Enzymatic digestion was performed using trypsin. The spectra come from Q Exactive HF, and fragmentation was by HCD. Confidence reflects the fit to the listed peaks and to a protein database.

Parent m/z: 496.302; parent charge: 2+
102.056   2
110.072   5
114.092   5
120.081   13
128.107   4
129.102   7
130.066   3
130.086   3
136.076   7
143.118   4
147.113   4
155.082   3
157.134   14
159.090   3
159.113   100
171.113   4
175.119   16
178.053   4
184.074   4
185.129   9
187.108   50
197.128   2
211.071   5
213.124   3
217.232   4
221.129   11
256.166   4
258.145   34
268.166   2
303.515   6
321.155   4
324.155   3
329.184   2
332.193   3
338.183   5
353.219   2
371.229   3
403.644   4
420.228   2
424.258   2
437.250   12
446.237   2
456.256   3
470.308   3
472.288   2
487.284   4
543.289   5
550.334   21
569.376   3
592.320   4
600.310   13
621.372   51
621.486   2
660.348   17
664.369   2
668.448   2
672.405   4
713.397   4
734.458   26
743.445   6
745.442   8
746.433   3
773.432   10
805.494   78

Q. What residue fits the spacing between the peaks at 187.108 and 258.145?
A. The gap amounts to 71.037; the matching residue is alanine (A) at residue mass 71.037.

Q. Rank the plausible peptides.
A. SVALALVYR
Estimated confidence: firm
Also possible: none close

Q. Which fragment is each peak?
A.
immonium Y	136.076
internal VA-CO	143.118
internal AL-CO	157.134
a2	159.113
internal VA	171.113
y1	175.119
internal AL	185.129
b2	187.108
internal ALA	256.166
b3	258.145
y2-NH3	321.155
y2	338.183
b4-H2O	353.219
b4	371.229
y3-NH3	420.228
b5-H2O	424.258
y3	437.250
y4	550.334
y5	621.372
y6	734.458
y7	805.494

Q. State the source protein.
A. Phenylalanine--tRNA ligase beta subunit (pheT, A0A3D9IXK5, Cohnella phaseoli), residues 773 to 781.

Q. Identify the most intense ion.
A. m/z 159.113: a2, the first 2 residues (SV), charge 1+, minus CO.

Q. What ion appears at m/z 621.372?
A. m/z 621.372 is due to y5, that is, the last 5 residues (ALVYR), charge 1+.

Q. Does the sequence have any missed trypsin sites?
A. There are none.